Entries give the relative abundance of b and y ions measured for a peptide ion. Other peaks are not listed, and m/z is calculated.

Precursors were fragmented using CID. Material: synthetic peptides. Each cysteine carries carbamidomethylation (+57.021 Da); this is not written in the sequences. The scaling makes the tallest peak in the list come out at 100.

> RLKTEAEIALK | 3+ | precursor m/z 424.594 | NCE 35
• 147.113 / 24 y1
• 166.121 / 1 y3++
• 199.647 / 1 b3++
• 250.171 / 7 b4++
• 260.197 / 13 y2
• 270.192 / 19 b2
• 287.184 / 10 y5++
• 314.692 / 17 b5++
• 322.703 / 1 y6++
• 331.234 / 21 y3
• 350.211 / 9 b6++
• 387.224 / 2 y7++
• 398.287 / 100 b3
• 414.732 / 9 b7++
• 437.748 / 5 y8++
• 444.318 / 32 y4
• 471.274 / 26 b8++
• 499.335 / 8 b4
• 501.795 / 3 y9++
• 506.793 / 66 b9++
• 558.337 / 2 y10++
• 563.335 / 21 b10++
• 573.361 / 41 y5
• 628.378 / 9 b5
• 644.398 / 63 y6
• 699.415 / 6 b6
• 773.440 / 16 y7
• 828.457 / 4 b7
• 874.488 / 3 y8
• 941.541 / 4 b8
• 1002.583 / 1 y9
• 1012.579 / 13 b9
• 1115.667 / 1 y10
• 1125.663 / 1 b10

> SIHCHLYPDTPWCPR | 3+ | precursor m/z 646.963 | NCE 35
• 201.123 / 3 b2
• 272.172 / 9 y2
• 309.644 / 2 y4++
• 318.140 / 4 b5++
• 338.182 / 3 b3
• 358.171 / 34 y5++
• 374.682 / 10 b6++
• 408.695 / 5 y6++
• 432.202 / 16 y3
• 456.213 / 100 b7++
• 466.208 / 4 y7++
• 498.213 / 8 b4
• 504.740 / 10 b8++
• 514.735 / 91 y8++
• 562.253 / 39 b9++
• 596.266 / 24 y9++
• 612.777 / 37 b10++
• 618.282 / 37 y4
• 635.272 / 25 b5
• 661.303 / 5 b11++
• 715.334 / 52 y5
• 721.338 / 5 y11++
• 748.356 / 20 b6
• 754.343 / 9 b12++
• 801.353 / 13 y12++
• 816.382 / 25 y6
• 834.358 / 36 b13++
• 869.883 / 22 y13++
• 911.419 / 98 b7
• 926.424 / 1 y14++
• 931.409 / 11 y7
• 1008.472 / 5 b8
• 1028.462 / 47 y8
• 1123.499 / 2 b9
• 1191.525 / 1 y9
• 1224.547 / 8 b10

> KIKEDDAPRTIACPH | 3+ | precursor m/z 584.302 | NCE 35
• 207.084 / 3 y3++
• 242.186 / 4 b2
• 250.166 / 1 b4++
• 253.130 / 16 y2
• 365.193 / 1 b6++
• 370.281 / 3 b3
• 400.711 / 1 b7++
• 413.160 / 2 y3
• 427.719 / 1 y7++
• 449.237 / 1 b8++
• 476.245 / 6 y8++
• 484.197 / 3 y4
• 499.324 / 2 b4
• 511.764 / 100 y9++
• 527.288 / 3 b9++
• 569.277 / 92 y10++
• 597.281 / 4 y5
• 614.351 / 17 b5
• 626.791 / 9 y11++
• 634.354 / 2 b11++
• 669.872 / 10 b12++
• 691.312 / 41 y12++
• 698.329 / 3 y6
• 729.378 / 49 b6
• 749.888 / 50 b13++
• 755.359 / 61 y13++
• 798.414 / 21 b14++
• 800.415 / 2 b7
• 811.901 / 81 y14++
• 854.430 / 1 y7
• 897.468 / 1 b8
• 951.483 / 3 y8
• 1022.520 / 5 y9
• 1053.569 / 1 b9
• 1137.547 / 2 y10
• 1154.616 / 1 b10
• 1252.574 / 1 y11
• 1267.700 / 1 b11
• 1338.738 / 1 b12
• 1381.616 / 1 y12
• 1498.768 / 1 b13

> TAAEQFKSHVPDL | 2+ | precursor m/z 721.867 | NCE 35
• 244.129 / 1 b3
• 247.129 / 2 y2
• 334.174 / 1 y6++
• 344.182 / 44 y3
• 373.172 / 3 b4
• 432.217 / 1 b8++
• 443.250 / 5 y4
• 471.756 / 1 y8++
• 500.746 / 4 b9++
• 501.230 / 3 b5
• 535.785 / 2 y9++
• 550.280 / 11 b10++
• 580.309 / 2 y5
• 598.807 / 11 b11++
• 600.306 / 3 y10++
• 635.825 / 12 y11++
• 648.299 / 7 b6
• 656.320 / 33 b12++
• 667.341 / 4 y6
• 671.344 / 2 y12++
• 776.394 / 1 b7
• 795.436 / 4 y7
• 863.426 / 2 b8
• 942.504 / 7 y8
• 1000.485 / 10 b9
• 1070.563 / 5 y9
• 1099.553 / 100 b10
• 1196.606 / 1 b11
• 1199.605 / 1 y10
• 1270.643 / 1 y11
• 1311.633 / 1 b12

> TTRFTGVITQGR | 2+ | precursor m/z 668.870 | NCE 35
• 203.103 / 2 b2
• 232.140 / 9 y2
• 337.203 / 1 y6++
• 359.204 / 27 b3
• 360.199 / 13 y3
• 382.208 / 5 b7++
• 416.238 / 3 y8++
• 438.751 / 5 b8++
• 461.247 / 32 y4
• 489.274 / 9 b9++
• 506.272 / 15 b4
• 553.304 / 13 b10++
• 567.823 / 29 y10++
• 574.331 / 31 y5
• 607.320 / 32 b5
• 618.346 / 26 y11++
• 673.399 / 7 y6
• 730.421 / 50 y7
• 763.410 / 36 b7
• 831.468 / 53 y8
• 876.494 / 61 b8
• 977.541 / 26 b9
• 978.537 / 100 y9
• 1105.600 / 18 b10
• 1134.638 / 6 y10
• 1162.621 / 26 b11